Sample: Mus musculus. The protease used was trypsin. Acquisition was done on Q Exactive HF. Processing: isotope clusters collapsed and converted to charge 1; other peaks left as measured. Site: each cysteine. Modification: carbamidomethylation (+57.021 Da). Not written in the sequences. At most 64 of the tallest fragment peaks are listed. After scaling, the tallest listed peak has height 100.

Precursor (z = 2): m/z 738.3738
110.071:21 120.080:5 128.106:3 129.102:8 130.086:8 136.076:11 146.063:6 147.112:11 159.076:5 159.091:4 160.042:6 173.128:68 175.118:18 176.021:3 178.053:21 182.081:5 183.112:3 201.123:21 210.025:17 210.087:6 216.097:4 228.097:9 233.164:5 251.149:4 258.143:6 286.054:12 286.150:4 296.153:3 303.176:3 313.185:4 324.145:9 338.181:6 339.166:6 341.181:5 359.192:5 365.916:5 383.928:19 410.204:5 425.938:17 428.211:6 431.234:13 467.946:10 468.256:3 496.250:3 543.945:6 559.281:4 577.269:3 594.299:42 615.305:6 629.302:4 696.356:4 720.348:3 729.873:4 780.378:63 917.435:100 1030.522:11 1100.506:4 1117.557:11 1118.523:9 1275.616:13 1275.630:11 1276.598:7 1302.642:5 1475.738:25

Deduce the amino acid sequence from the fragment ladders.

The precursor sits at m/z 738.3738 with charge 2+, so the neutral mass is 1474.733 Da.

y ions read from the C-terminal end; the starting point is water plus a proton (19.018):
y1 175.118: +156.100 = R
y2 303.176: +128.058 = Q
y3 431.234: +128.058 = Q
y4 594.299: +163.065 = Y
y5 780.378: +186.079 = W
y6 917.435: +137.057 = H
y7 1030.522: +113.087 = L/I
y8 1117.557: +87.035 = S
y10 1275.616: +158.059 = maybe A + S, or G + T; order not shown
The gap from the last y ion to the whole peptide (MH+) is 200.12, which corresponds to maybe L/I + S, or T + V; order not shown

b ions read from the N-terminal end; the starting point is a proton (1.007):
b2 201.123: +200.116 = maybe L/I + S, or T + V; order not shown
b3 258.143: +57.020 = G
b4 359.192: +101.049 = T

What the steps support is <200.116>GTSLHWYQQR; they leave the rest open. Each L may be isoleucine.

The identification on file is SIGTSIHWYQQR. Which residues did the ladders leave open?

200.116 Da is SI, whose residues add up to 200.116.
Calculated mass 1474.732 Da; observed 1474.733 Da.

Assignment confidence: near certain, 99%
Fragment assignments:
110.071  Imm-H
136.076  Imm-Y
159.076  int GT
159.091  Imm-W
173.128  a2
175.118  y1
183.112  b2-H2O
201.123  b2
251.149  int IH
258.143  b3
286.150  y2-NH3
303.176  y2
324.145  int HW
338.181  int SIH
341.181  b4-H2O
359.192  b4
428.211  b5-H2O
431.234  y3
559.281  y8^2
577.269  y4-NH3
594.299  y4
629.302  y10-H2O^2
780.378  y5
917.435  y6
1030.522  y7
1117.557  y8
1275.616  y10
1475.738  parent